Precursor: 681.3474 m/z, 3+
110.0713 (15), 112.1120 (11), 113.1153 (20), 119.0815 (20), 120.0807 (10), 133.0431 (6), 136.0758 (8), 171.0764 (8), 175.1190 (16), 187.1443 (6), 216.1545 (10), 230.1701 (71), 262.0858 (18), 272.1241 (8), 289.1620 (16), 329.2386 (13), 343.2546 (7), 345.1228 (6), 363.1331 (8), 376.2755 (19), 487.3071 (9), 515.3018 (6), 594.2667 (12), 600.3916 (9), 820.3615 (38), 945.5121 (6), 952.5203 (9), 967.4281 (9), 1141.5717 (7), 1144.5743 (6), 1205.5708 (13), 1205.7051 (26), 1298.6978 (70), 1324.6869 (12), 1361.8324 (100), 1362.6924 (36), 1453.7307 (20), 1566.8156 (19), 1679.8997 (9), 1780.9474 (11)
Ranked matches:
* TC[Carbamidomethyl]TLLEK[TMT6plex]FPETTGC[Carbamidomethyl]R	99%
Modified residues: carbamidomethylation on C2, a TMT 6/10/11-plex tag on K7 and carbamidomethylation on C14
Formula: C84[13C]4H145N22[15N]O28S2
Precursor error: +1.4 ppm
Cleavages seen: 9 of 14
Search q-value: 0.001
Source protein: Aspartyl/asparaginyl beta-hydroxylase (ASPH, Q12797)
Position in protein: 647-661
Taxon: Homo sapiens
Annotated peaks: whole tag 230.17, y7 820.36, y10 1453.73, y11 1566.82, b2 262.09, y1 175.12, y9 1324.69, y5 594.27, y13 1780.95, Imm-F 120.08, LEK[TMT6plex] internal 600.39, y12 1679.90, y8 967.43, b3 363.13, Imm-C(cam) 133.04, b3-H2O 345.12

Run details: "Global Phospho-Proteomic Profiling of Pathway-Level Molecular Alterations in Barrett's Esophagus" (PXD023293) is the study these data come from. Sample organism: Homo sapiens. Sample details: material: esophageal biopsy; multiplexed: Barrett's esophagus, paired adjacent normal and non-Barrett's control biopsies. Cleavage enzyme: trypsin. MS instrument: Q Exactive HF-X. Fragment m/z values are singly charged equivalents where a charge could be assigned, and as recorded otherwise.